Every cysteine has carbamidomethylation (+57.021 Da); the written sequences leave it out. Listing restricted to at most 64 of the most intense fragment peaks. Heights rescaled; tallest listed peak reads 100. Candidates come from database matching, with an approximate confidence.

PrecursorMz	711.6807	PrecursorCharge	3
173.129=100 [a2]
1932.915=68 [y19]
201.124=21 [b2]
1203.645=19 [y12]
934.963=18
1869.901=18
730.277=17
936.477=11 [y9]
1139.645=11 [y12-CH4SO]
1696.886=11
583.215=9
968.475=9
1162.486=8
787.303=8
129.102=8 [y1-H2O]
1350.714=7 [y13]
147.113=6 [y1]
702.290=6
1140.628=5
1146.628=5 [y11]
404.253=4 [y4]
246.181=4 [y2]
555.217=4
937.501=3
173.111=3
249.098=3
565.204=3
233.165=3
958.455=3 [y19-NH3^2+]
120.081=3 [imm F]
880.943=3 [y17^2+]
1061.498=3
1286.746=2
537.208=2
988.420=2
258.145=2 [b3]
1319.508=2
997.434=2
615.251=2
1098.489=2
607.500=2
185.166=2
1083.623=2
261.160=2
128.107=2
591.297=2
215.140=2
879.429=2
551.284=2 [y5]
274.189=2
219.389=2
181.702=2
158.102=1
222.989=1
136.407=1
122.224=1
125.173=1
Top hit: TVGDDASHFGPLSGQIM[+15.9949]SAVK (99%)
Modified residues: oxidation on M17; Theoretical neutral mass: 2132.0208 Da; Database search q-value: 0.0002; Taxon: Trichoplusia ni; Neutral mass: 2132.020 Da; Stretches of unproven order: T1-V2, D5-H8, P11-L12, S13-I16, S18-A19

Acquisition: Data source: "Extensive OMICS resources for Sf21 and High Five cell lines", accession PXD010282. The study covers Spodoptera frugiperda and Trichoplusia ni. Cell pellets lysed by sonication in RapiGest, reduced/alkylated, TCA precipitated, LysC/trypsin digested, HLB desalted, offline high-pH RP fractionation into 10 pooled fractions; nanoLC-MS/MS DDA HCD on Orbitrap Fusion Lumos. Conditions of this sample: strain: High Five; material: cells; extract: tryptic peptides, high pH reversed-phase prefractionated; method: MaxQuant Andromeda peak list, HCD FTMS. Proteolysis was carried out with trypsin. Multiply charged fragments may be listed at their singly charged m/z, since the data were charge-deconvoluted.